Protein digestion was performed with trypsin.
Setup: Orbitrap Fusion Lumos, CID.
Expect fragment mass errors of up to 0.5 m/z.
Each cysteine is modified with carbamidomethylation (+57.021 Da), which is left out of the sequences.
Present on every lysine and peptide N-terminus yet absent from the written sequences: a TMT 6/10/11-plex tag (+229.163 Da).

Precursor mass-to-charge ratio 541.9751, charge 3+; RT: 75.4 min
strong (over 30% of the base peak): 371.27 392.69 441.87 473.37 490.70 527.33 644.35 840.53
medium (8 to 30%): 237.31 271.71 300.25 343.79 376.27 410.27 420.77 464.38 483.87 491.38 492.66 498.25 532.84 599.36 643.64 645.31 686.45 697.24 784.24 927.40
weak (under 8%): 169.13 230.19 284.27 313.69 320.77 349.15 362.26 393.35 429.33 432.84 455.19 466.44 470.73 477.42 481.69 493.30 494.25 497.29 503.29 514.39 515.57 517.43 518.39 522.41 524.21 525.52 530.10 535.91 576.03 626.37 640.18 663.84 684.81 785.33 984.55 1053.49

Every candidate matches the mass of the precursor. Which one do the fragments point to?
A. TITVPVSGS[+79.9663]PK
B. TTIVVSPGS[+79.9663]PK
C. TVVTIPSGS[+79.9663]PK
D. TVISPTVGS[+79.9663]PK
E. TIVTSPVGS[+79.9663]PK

A, TITVPVSGS[+79.9663]PK. Matching the b and y ions to the spectrum gives 15 for A, 11 for B, 13 for C, 10 for D and 11 for E.

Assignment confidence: 0.99
Interpreted peaks: 644.35 = b4 | 490.70 = y7 2+ | 392.69 = y5 2+ | 840.53 = b6 | 441.87 = y7-H3PO4 2+ or y6 2+ | 473.37 = y2 | 527.33 = b9-H3PO4 2+ or b3-H2O | 371.27 = b5 2+ | 686.45 = y5-H3PO4 | 300.25 = y4-H3PO4 2+ | 271.71 = y3-H3PO4 2+ | 420.77 = b6 2+ | 464.38 = b7 2+ | 343.79 = y5-H3PO4 2+ | 645.31 = b4 iso1 | 237.31 = y2 2+ | 599.36 = y4-H3PO4 | 492.66 = b8 2+ | 697.24 = y4 | 927.40 = b7 | 376.27 = y1 | 784.24 = y5 | 483.87 = b8-H2O 2+ | 626.37 = b4-H2O | 640.18 = y3 | 517.43 = a3 | 1053.49 = b9-H3PO4 | 349.15 = y4 2+ | 984.55 = b8 | 320.77 = y3 2+